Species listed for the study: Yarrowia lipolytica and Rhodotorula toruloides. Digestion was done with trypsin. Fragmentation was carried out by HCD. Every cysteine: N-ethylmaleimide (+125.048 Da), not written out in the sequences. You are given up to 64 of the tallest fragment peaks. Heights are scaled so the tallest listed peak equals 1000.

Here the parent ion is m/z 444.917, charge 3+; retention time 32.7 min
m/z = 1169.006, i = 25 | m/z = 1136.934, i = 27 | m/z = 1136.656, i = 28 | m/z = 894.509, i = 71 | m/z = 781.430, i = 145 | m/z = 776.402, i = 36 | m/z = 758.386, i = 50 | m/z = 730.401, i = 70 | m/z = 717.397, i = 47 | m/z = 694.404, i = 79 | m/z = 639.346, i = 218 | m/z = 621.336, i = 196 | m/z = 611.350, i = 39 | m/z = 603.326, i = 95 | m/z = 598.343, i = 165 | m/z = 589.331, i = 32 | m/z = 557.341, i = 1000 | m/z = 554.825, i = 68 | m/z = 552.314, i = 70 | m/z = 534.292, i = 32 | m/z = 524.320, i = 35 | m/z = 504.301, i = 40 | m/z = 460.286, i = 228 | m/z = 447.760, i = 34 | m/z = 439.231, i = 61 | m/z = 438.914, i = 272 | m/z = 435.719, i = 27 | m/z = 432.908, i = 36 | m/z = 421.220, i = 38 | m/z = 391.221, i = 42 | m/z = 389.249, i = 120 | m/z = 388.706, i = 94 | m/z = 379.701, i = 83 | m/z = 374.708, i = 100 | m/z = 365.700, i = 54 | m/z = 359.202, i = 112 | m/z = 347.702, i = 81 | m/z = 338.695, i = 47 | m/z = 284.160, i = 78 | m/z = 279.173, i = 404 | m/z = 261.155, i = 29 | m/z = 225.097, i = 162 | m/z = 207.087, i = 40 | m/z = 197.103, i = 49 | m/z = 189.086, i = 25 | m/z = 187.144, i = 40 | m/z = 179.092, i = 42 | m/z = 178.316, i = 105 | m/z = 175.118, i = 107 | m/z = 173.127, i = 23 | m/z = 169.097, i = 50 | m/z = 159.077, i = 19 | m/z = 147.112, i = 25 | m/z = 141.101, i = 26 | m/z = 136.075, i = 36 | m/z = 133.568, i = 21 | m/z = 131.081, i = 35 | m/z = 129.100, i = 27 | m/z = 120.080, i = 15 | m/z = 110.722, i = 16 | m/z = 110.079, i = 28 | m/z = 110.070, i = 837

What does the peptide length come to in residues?
Peptide length = 12 residues.

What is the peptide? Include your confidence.
HSTLLSHPALTR (99%)

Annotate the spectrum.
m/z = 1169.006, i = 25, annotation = ? | m/z = 1136.934, i = 27, annotation = ? | m/z = 1136.656, i = 28, annotation = ? | m/z = 894.509, i = 71, annotation = y8 | m/z = 781.430, i = 145, annotation = y7 | m/z = 776.402, i = 36, annotation = b7 | m/z = 758.386, i = 50, annotation = b7-H2O | m/z = 730.401, i = 70, annotation = ? | m/z = 717.397, i = 47, annotation = ? | m/z = 694.404, i = 79, annotation = y6 | m/z = 639.346, i = 218, annotation = b6 | m/z = 621.336, i = 196, annotation = b6-H2O | m/z = 611.350, i = 39, annotation = a6 | m/z = 603.326, i = 95, annotation = ? | m/z = 598.343, i = 165, annotation = y11 2+ | m/z = 589.331, i = 32, annotation = y11-H2O 2+ | m/z = 557.341, i = 1000, annotation = y5 | m/z = 554.825, i = 68, annotation = y10 2+ | m/z = 552.314, i = 70, annotation = b5 | m/z = 534.292, i = 32, annotation = ? | m/z = 524.320, i = 35, annotation = a5 | m/z = 504.301, i = 40, annotation = y9 2+ | m/z = 460.286, i = 228, annotation = y4 | m/z = 447.760, i = 34, annotation = y8 2+ | m/z = 439.231, i = 61, annotation = b4 | m/z = 438.914, i = 272, annotation = p-H2O 3+ | m/z = 435.719, i = 27, annotation = ? | m/z = 432.908, i = 36, annotation = ? | m/z = 421.220, i = 38, annotation = b4-H2O | m/z = 391.221, i = 42, annotation = y7 2+ | m/z = 389.249, i = 120, annotation = y3 | m/z = 388.706, i = 94, annotation = b7 2+ | m/z = 379.701, i = 83, annotation = b7-H2O 2+ | m/z = 374.708, i = 100, annotation = ? | m/z = 365.700, i = 54, annotation = ? | m/z = 359.202, i = 112, annotation = ? | m/z = 347.702, i = 81, annotation = y6 2+ | m/z = 338.695, i = 47, annotation = y6-H2O 2+ | m/z = 284.160, i = 78, annotation = ? | m/z = 279.173, i = 404, annotation = y5 2+ | m/z = 261.155, i = 29, annotation = ? | m/z = 225.097, i = 162, annotation = b2 | m/z = 207.087, i = 40, annotation = b2-H2O | m/z = 197.103, i = 49, annotation = a2 | m/z = 189.086, i = 25, annotation = int. ST | m/z = 187.144, i = 40, annotation = ? | m/z = 179.092, i = 42, annotation = ? | m/z = 178.316, i = 105, annotation = ? | m/z = 175.118, i = 107, annotation = y1 | m/z = 173.127, i = 23, annotation = ? | m/z = 169.097, i = 50, annotation = int. PA | m/z = 159.077, i = 19, annotation = ? | m/z = 147.112, i = 25, annotation = ? | m/z = 141.101, i = 26, annotation = int. PA-CO | m/z = 136.075, i = 36, annotation = ? | m/z = 133.568, i = 21, annotation = ? | m/z = 131.081, i = 35, annotation = ? | m/z = 129.100, i = 27, annotation = ? | m/z = 120.080, i = 15, annotation = ? | m/z = 110.722, i = 16, annotation = ? | m/z = 110.079, i = 28, annotation = ? | m/z = 110.070, i = 837, annotation = immonium H

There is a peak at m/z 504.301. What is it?
The signal at m/z 504.301 is annotated y9 2+: the last 9 residues (LLSHPALTR), charge 2+.

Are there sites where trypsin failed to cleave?
Count: 0.

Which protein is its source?
tRNA binding protein (Rt10032_c03g1340, A0A511KAC0, Rhodotorula toruloides), residues 138 to 149; it is shared, with other genes numbering 2.

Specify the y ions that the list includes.
y1, y3, y4, y5, y6, y7, y8, y9, y10 and y11.